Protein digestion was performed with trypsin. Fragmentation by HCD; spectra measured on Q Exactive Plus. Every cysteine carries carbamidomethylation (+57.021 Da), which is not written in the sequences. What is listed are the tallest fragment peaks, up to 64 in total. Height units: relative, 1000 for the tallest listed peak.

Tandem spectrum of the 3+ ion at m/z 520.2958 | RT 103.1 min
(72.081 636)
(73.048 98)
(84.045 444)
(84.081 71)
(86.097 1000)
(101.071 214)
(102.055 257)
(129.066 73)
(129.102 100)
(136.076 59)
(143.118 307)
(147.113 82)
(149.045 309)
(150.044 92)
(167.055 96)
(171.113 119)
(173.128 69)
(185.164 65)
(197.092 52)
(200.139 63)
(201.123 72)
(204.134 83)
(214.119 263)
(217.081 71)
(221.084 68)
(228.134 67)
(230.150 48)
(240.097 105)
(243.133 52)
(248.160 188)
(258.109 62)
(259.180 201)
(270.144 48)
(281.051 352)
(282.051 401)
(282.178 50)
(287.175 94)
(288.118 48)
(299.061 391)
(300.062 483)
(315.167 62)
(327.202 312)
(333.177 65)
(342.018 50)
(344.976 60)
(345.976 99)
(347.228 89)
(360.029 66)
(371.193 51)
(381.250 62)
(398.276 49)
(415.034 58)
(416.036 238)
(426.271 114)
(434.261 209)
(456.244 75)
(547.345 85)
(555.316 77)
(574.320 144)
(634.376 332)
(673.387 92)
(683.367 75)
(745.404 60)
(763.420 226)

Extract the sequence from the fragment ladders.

In neutral form, the 3+ precursor at m/z 520.2958 has a mass of 1557.866 Da.

The y ions, taken from the C-terminus, build up from water plus a proton (19.018):
y1 147.113: +128.095 = K
y2 248.160: +101.047 = T
y3 347.228: +99.068 = V
y4 434.261: +87.033 = S
y5 547.345: +113.084 = L/I
y6 634.376: +87.031 = S
y7 763.420: +129.044 = E
Remaining mass between the last y ion and MH+: 795.45 = a gap that this step does not resolve

From a start of one proton (1.007), the b ions read from the N-terminal end:
b2 214.119: +213.112 = a gap that fits G + R, or N + V (order open)
b3 327.202: +113.083 = L/I
b4 426.271: +99.069 = V
b5 555.316: +129.045 = E
b6 683.367: +128.051 = Q

Between the cleavages of b 683.367 and y 763.420, by the precursor mass: 113.09 = L/I

Combined: (213.112 Da)LVEQLESLSVTK. These steps give only the mass of each gap. Any L could be I.

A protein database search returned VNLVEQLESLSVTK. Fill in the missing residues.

VN accounts for the 213.112 gap (calc. 213.111).
Its calculated mass is 1557.861 Da, and the precursor gives 1557.866.

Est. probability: 99%
Labelled peaks:
86.097 immonium L/I
72.081 immonium V
84.045 immonium E-H2O
634.376 y6
327.202 b3
214.119 b2
102.055 immonium E
763.420 y7
101.071 immonium Q
434.261 y4
248.160 y2
426.271 b4
129.102 y1-H2O
673.387 y12(2+)
347.228 y3
547.345 y5
147.113 y1
555.316 b5
683.367 b6
456.244 NLVE internal
84.081 immonium K-NH3
745.404 y7-H2O
197.092 b2-NH3
371.193 EQL internal
398.276 a4
230.150 y2-H2O